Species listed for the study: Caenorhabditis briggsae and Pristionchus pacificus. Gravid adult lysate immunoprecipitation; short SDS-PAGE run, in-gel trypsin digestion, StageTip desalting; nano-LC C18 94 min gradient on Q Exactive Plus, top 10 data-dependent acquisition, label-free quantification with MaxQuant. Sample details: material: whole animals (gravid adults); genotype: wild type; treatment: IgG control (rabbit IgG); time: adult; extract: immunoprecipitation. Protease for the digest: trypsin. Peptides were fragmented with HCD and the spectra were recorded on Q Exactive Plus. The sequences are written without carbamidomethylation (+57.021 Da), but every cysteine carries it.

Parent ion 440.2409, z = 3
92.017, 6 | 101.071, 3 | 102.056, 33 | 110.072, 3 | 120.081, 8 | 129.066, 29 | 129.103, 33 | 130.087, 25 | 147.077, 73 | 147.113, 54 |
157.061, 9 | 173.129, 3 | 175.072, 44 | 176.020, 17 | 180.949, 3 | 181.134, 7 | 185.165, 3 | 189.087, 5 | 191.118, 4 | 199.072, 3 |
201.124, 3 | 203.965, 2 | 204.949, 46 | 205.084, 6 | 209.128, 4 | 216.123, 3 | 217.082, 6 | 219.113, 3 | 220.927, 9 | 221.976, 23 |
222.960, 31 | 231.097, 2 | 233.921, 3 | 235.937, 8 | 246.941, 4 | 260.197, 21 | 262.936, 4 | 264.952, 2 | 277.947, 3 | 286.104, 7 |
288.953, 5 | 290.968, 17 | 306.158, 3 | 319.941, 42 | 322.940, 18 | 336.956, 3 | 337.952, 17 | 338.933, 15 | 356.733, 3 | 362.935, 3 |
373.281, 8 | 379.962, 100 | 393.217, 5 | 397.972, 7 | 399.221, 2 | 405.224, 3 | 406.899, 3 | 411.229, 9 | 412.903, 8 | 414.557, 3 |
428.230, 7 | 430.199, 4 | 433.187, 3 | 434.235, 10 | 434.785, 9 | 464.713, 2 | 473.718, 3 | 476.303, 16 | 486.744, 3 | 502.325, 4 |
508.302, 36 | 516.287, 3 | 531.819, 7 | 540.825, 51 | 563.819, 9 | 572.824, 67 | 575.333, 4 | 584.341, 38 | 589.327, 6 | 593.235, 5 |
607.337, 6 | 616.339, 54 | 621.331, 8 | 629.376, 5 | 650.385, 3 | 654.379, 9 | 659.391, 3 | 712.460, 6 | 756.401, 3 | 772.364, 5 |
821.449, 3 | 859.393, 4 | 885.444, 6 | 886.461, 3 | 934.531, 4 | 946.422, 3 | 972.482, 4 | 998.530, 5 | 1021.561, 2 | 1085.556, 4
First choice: SSEM(ox)RPLEILK
Reliability: very strong
Mods: oxidation on M4; Formula: C56H99N15O19S; Calculated monoisotopic mass: 1317.6962 Da; Matched intensity: 51%; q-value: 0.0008; Residues whose order the peaks leave open: P6-L7
Fragment annotation: 147.113 y1; 260.197 y2; 373.281 y3; 502.325 y4; 712.460 y6; 356.733 y6(2+); 434.785 y7(2+); 508.302 y8(2+); 572.824 y9(2+); 616.339 y10(2+); 411.229 y10(3+); 175.072 b2; 946.422 b8; 473.718 b8(2+); 129.103 y1-18; 130.087 y1-17; 476.303 y8-64(2+); 540.825 y9-64(2+); 563.819 y9-18(2+); 584.341 y10-64(2+); 607.337 y10-18(2+); 157.061 b2-18; 286.104 b3-18; 464.713 b8-18(2+); 147.077 a2; 434.235 parent-18(3+); 433.187 EM(ox)R internal; 102.056 Imm-E